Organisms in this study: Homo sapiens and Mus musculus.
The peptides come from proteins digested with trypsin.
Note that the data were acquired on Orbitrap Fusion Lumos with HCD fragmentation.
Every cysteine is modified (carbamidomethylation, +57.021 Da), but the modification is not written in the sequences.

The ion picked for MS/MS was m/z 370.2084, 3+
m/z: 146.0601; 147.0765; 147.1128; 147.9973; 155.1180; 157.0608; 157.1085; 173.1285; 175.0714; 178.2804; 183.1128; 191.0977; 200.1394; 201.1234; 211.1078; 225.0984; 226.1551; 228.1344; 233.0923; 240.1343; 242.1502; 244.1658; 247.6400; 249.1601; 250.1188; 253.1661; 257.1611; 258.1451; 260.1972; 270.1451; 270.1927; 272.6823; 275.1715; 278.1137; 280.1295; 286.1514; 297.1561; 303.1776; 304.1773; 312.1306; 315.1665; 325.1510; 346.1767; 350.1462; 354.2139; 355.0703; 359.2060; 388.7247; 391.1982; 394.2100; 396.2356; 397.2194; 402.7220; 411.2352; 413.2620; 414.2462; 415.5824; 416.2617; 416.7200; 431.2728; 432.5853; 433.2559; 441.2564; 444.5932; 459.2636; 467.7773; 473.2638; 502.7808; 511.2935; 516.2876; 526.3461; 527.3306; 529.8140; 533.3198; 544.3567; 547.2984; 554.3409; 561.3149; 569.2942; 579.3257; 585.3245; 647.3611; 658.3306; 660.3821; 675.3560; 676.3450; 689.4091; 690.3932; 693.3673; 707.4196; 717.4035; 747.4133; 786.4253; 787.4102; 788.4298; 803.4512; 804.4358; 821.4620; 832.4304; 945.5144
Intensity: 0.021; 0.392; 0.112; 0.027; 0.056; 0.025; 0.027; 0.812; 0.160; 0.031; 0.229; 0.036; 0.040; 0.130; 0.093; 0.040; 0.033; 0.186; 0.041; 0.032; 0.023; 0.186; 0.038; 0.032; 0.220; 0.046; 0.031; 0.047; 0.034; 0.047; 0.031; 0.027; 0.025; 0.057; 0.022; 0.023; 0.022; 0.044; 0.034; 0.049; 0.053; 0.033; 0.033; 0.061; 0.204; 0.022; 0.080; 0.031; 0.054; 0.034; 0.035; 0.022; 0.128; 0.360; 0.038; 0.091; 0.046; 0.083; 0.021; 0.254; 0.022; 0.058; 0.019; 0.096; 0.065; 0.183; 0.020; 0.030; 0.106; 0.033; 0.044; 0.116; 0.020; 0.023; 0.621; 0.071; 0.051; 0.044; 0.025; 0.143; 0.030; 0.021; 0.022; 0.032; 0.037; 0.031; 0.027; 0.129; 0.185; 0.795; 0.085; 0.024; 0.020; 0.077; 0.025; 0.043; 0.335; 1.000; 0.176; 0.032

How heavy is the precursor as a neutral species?
M = (m/z − 1.00728) × 3 = 1107.603 Da.

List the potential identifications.
SSLNYLRQK (prob. 0.99)

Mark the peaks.
* 147.11 = y1
* 275.17 = y2
* 431.27 = y3
* 544.36 = y4
* 272.68 = y4^2
* 707.42 = y5
* 354.21 = y5^2
* 821.46 = y6
* 411.24 = y6^2
* 467.78 = y7^2
* 511.29 = y8^2
* 175.07 = b2
* 257.16 = y2-18
* 258.15 = y2-17
* 413.26 = y3-18
* 414.25 = y3-17
* 526.35 = y4-18
* 527.33 = y4-17
* 690.39 = y5-17
* 804.44 = y6-17
* 402.72 = y6-17^2
* 459.26 = y7-17^2
* 502.78 = y8-17^2
* 157.06 = b2-18
* 270.15 = b3-18
* 147.08 = a2
* 173.13 = int. SL-28
* 183.11 = int. SL-18
* 200.14 = int. LN-28
* 201.12 = int. SL
* 228.13 = int. LN
* 250.12 = int. NY-28
* 270.19 = int. LR
* 278.11 = int. NY
* 297.16 = int. SLN-18
* 315.17 = int. SLN
* 391.20 = int. LNY
* 433.26 = int. YLR
* 547.30 = int. NYLR
* 561.31 = int. YLRQ

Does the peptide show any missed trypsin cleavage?
1 altogether: after R7.

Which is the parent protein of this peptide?
Rho GTPase-activating protein SYDE2 (SYDE2, Q5VT97, Homo sapiens), residues 1047 to 1055.